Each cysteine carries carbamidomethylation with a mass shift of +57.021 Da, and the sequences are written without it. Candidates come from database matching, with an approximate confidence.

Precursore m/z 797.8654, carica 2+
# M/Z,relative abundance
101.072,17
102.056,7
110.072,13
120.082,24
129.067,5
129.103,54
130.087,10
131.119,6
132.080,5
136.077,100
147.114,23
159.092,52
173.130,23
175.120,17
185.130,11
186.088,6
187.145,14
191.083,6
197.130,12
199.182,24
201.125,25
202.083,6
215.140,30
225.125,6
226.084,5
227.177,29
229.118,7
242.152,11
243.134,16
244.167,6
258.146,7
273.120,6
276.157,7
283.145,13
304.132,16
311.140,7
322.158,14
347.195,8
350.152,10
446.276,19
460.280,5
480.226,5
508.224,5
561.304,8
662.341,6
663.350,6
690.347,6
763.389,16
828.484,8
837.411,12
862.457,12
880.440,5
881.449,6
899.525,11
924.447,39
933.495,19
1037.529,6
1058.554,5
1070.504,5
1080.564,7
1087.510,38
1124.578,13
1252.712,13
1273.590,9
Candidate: ASYWYSFEDSALR (99%)
Elemental formula: C74H99N17O23
Calculated mass: 1593.7100 Da
Mass error: +3.9 ppm
From protein: Very long-chain fatty acid transport protein (FAT1, Q59NN4)
Location: 49-61
Taxon: Candida albicans
Measured neutral mass: 1593.716 Da
Annotation: 136.077 Y immonium | 159.092 W immonium | 924.447 y8 | 1087.510 y9 | 120.082 F immonium | 446.276 y4 | 175.120 y1 | 304.132 b3-H2O | 837.411 y7 | 1273.590 y10 | 561.304 y5 | 102.056 E immonium | 690.347 y6 | 480.226 a4 | 508.224 b4

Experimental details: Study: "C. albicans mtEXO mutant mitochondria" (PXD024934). Source species: Candida albicans. Sample details: material: isolated mitochondria; extract: FASP trypsin digest. Proteins were cut into peptides with trypsin. Instrument and fragmentation method: LTQ Orbitrap Elite, HCD.